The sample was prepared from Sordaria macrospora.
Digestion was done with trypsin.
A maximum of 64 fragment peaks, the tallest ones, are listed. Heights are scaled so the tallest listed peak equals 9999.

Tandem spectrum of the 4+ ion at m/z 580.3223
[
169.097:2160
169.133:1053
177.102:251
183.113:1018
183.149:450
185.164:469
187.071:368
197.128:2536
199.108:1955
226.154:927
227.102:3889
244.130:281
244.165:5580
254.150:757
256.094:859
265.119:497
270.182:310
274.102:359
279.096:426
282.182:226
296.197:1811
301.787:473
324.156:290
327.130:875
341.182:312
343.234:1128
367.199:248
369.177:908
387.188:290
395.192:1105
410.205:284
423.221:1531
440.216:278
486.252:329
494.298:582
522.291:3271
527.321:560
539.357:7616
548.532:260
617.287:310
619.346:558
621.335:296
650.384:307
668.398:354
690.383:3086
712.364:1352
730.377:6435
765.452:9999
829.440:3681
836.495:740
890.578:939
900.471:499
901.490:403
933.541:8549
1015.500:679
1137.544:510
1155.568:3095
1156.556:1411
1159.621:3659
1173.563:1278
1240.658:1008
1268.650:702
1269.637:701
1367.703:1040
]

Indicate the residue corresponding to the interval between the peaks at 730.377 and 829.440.
The match is valine (V): gap 99.063, residue mass 99.068.

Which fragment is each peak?
169.097 [int PA], 169.133 [int VP-CO], 183.113 [a2], 187.071 [int AD], 197.128 [int VP], 199.108 [int PE-CO], 226.154 [y2-H2O], 227.102 [int PE], 244.130 [int DK], 244.165 [y2], 256.094 [int DGT-H2O], 270.182 [y5^2+], 274.102 [int DGT], 279.096 [int YD], 296.197 [int PVV], 324.156 [int PEP], 343.234 [y3], 387.188 [int DGTI], 395.192 [int PAPE], 423.221 [int PEPV], 522.291 [int PEPVV], 539.357 [y5], 617.287 [b5], 619.346 [int PEPVVP], 650.384 [y6-H2O], 668.398 [y6], 712.364 [b6-H2O], 730.377 [b6], 765.452 [y7], 829.440 [b7], 836.495 [y8], 900.471 [b8], 933.541 [y9], 1015.500 [b9], 1155.568 [b11-H2O], 1156.556 [b11-NH3], 1173.563 [b11], 1268.650 [b12-H2O], 1269.637 [b12-NH3], 1367.703 [b13-H2O]

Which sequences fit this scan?
[Gln->pyro-Glu]-QVYDKLVADGTIVPAPEPVVPK
Assignment confidence: 99%
Other possibilities: none found